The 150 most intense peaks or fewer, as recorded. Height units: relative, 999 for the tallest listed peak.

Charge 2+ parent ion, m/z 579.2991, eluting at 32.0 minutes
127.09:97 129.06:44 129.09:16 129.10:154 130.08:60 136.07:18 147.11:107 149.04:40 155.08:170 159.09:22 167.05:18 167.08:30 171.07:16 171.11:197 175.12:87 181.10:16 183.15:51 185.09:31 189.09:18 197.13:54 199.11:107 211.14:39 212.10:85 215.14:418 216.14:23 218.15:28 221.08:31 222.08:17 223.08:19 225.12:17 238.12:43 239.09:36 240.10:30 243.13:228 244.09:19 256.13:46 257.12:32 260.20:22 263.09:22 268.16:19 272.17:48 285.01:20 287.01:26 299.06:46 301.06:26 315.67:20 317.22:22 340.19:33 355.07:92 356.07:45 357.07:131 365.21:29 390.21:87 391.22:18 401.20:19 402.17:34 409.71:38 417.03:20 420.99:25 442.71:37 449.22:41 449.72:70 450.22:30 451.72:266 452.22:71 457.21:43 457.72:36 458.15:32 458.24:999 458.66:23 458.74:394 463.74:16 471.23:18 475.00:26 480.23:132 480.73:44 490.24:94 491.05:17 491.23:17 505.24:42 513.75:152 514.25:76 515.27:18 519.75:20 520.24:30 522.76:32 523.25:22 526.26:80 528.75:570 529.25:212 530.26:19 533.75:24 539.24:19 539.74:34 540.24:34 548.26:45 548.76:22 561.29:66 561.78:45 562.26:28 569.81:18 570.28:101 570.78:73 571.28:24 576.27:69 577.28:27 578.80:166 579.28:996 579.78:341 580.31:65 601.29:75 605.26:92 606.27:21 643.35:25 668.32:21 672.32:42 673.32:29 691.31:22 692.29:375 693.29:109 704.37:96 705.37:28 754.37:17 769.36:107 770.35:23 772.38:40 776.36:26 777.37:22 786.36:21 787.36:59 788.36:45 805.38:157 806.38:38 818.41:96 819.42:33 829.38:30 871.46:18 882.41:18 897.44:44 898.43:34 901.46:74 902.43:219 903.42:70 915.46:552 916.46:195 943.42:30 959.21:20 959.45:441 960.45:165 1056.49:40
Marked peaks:
m/z 147.11: y1
m/z 390.21: y3
m/z 505.24: y4
m/z 576.27: y5
m/z 704.37: y6
m/z 818.41: y7
m/z 409.71: y7^2+
m/z 915.46: y8
m/z 458.24: y8^2+
m/z 522.76: y9^2+
m/z 243.13: b2
m/z 129.10: y1-H2O
m/z 130.08: y1-NH3
m/z 898.43: y8-NH3
m/z 449.72: y8-NH3^2+
m/z 513.75: y9-H2O^2+
m/z 225.12: b2-H2O
m/z 215.14: a2
m/z 244.09: int. ADG
m/z 526.26: int. PNKAD
m/z 159.09: Imm-W
m/z 216.14: a2 13C
m/z 391.22: y3 13C
m/z 450.22: y8-NH3^2+ 13C
m/z 458.74: y8^2+ 13C
m/z 514.25: y9-H2O^2+ 13C
m/z 705.37: y6 13C
m/z 819.42: y7 13C
m/z 916.46: y8 13C
Candidate: LEPNKADGWK [99%]
Chemical formula: C52H80N14O16
Monoisotopic mass: 1156.5877 Da
Mass error: -3.5 ppm
Observed mass: 1156.584 Da
Likely co-fragmented peptide: TPGPLSDNNSR/2 at m/z 579.27, with y1 175.12, b2 199.11, b3 256.13, y5 605.26, b7 668.32, y6 692.29, y7 805.38, y8 902.43, y9 959.45

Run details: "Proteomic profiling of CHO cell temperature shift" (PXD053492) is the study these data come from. The sample was obtained from Cricetulus griseus. Recorded for this sample: strain: CHO-K1 (monoclonal antibody producing); material: cells; medium: SFM-II; treatment: temperature shift to 31 °C. The peptides result from digestion with trypsin. Acquisition details: instrument Orbitrap Eclipse, fragmentation HCD.